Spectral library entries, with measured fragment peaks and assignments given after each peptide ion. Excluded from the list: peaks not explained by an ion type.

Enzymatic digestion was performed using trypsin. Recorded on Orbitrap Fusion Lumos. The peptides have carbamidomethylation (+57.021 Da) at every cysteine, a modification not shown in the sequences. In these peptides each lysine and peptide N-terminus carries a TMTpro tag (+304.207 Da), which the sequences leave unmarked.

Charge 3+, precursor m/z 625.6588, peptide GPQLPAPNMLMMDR
- 141.102: 8 (PA-CO internal)
- 169.096: 7 (PA internal)
- 175.118: 14 (y1)
- 212.102: 13 (PN internal)
- 226.118: 3 (PQ internal)
- 305.213: 3 (whole tag)
- 343.142: 11 (PNM internal)
- 362.235: 41 (b1)
- 404.158: 3 (y3-NH3)
- 421.185: 6 (y3)
- 456.225: 5 (PNML internal)
- 504.224: 8 (y8(2+))
- 552.224: 16 (y4)
- 559.350: 20 (a3)
- 587.345: 100 (b3)
- 665.308: 13 (y5)
- 672.434: 17 (a4)
- 700.429: 42 (b4)
- 796.348: 12 (y6)
- 868.518: 6 (b6)
- 910.390: 14 (y7)
- 990.416: 4 (y8-NH3)
- 1007.443: 37 (y8)
- 1078.480: 7 (y9)
- 1175.531: 28 (y10)
- 1176.535: 31 (y10 iso1)
Match confidence: very high

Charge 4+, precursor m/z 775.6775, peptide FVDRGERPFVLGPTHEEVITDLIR
- 110.071: 42 (immonium H)
- 175.118: 30 (y1)
- 401.286: 68 (y3)
- 582.824: 14 (b7(2+))
- 592.332: 15 (b13(3+))
- 612.831: 33 (y10(2+))
- 617.357: 45 (y5)
- 666.374: 41 (b3)
- 671.702: 30 (b15(3+))
- 730.444: 57 (y6)
- 757.731: 88 (b17(3+))
- 771.423: 87 (precursor-NH3(4+))
- 771.673: 100 (precursor-NH3(4+) iso1)
- 812.109: 39 (y21(3+))
- 829.512: 50 (y7)
- 830.957: 19 (b12-NH3(2+))
- 839.467: 22 (b12(2+))
- 938.519: 37 (b14(2+))
- 958.553: 75 (y8)
- 1087.596: 77 (y9)
- 1224.653: 11 (y10)
Match confidence: very high

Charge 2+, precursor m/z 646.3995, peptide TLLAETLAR
- 175.119: 81 (y1)
- 229.129: 23 (y2-NH3)
- 246.156: 16 (y2)
- 305.214: 21 (whole tag)
- 406.263: 41 (b1)
- 460.287: 100 (y4)
- 519.345: 48 (b2)
- 632.430: 71 (b3)
- 637.392: 33 (precursor-H2O(2+))
- 660.367: 31 (y6)
- 703.464: 52 (b4)
- 773.450: 33 (y7)
- 832.510: 79 (b5)
- 886.535: 62 (y8)
- 915.544: 35 (b6-H2O)
- 933.557: 58 (b6)
- 1028.638: 15 (b7-H2O)
- 1046.632: 14 (b7)
Match confidence: very high